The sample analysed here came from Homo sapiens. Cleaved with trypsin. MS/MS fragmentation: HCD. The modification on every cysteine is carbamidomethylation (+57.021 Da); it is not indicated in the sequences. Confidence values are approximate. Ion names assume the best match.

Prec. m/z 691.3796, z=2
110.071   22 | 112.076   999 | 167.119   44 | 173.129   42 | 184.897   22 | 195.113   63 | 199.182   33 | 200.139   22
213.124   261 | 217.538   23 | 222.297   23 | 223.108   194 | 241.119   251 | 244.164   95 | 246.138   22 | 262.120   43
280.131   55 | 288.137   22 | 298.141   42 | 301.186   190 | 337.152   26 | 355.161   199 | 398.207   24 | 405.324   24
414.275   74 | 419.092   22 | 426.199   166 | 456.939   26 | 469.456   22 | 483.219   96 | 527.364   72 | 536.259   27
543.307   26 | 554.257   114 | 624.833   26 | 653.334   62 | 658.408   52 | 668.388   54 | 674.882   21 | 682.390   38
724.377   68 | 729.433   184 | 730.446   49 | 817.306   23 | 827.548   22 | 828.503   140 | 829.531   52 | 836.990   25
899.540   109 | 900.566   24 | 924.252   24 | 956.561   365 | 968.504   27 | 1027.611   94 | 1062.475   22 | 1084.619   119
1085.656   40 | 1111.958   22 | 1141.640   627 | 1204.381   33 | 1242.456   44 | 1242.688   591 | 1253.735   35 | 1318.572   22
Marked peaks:
* 244.16 = y2 +PK
* 301.19 = y3 +G
* 414.28 = y4 +I
* 527.36 = y5 +L
* 658.41 = y6 +M
* 729.43 = y7 +A
* 828.50 = y8 +V
* 899.54 = y9 +A
* 956.56 = y10 +G
* 1027.61 = y11 +A
* 1084.62 = y12 +G
* 1141.64 = y13 +G
* 1242.69 = y14 +T
* 241.12 = b2 +(ac)-PT
* 298.14 = b3 +G
* 355.16 = b4 +G
* 426.20 = b5 +A
* 483.22 = b6 +G
* 554.26 = b7 +A
* 653.33 = b8 +V
* 968.50 = b11 +AML
* 223.11 = b2-H2O
* 280.13 = b3-H2O
* 337.15 = b4-H2O
* 112.08 = a1
* 213.12 = a2
* 398.21 = a5
Peptide: (ac)-PTGGAGAVAMLIGPK
ID confidence: 99%
Mods: acetylation on the N-terminus
Formula: C61H104N16O18S
Cleavages seen: 13 of 14
Protein's organism: Homo sapiens
Precursor neutral mass: 1380.745 Da